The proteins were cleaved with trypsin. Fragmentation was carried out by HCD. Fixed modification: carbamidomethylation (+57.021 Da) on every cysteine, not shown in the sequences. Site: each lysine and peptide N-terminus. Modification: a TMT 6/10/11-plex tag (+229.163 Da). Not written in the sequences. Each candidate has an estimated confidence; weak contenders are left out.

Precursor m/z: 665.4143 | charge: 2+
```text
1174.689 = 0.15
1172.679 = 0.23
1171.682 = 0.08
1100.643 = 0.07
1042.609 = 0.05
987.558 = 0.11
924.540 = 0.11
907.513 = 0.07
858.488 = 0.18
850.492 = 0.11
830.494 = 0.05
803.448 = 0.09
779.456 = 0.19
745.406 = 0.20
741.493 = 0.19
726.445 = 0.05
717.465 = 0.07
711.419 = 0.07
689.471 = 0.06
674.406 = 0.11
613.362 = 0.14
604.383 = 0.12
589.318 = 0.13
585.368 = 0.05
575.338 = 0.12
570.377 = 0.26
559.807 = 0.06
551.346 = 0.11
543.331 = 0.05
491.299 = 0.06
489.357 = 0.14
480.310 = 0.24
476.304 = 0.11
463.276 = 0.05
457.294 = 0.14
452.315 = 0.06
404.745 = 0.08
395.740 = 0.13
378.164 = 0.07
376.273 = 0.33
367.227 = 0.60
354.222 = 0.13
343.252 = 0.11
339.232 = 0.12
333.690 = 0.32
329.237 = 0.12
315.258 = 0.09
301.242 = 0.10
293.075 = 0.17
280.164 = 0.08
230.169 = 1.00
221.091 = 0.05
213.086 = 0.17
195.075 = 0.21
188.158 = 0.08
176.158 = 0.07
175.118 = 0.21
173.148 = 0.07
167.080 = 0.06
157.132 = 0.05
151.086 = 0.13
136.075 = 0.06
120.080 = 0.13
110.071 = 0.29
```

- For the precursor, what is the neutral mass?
  Applying (m/z − 1.00728) × 2 yields 1328.814 Da.

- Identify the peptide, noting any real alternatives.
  {"VFHILDK": "secure, 99%"}

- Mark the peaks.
  376.27 = y1; 491.30 = y2; 604.38 = y3; 717.47 = y4; 329.24 = b1; 476.30 = b2; 613.36 = b3; 726.45 = b4; 301.24 = a1; 585.37 = a3; 110.07 = immonium H; 120.08 = immonium F; 230.17 = intact tag

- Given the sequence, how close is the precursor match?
  The error is -6.1 ppm, given a calculated m/z of 665.4184.

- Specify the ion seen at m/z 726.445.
  That peak, m/z 726.445, is b4: the first 4 residues (VFHI), charge 1+.

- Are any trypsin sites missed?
  No, none.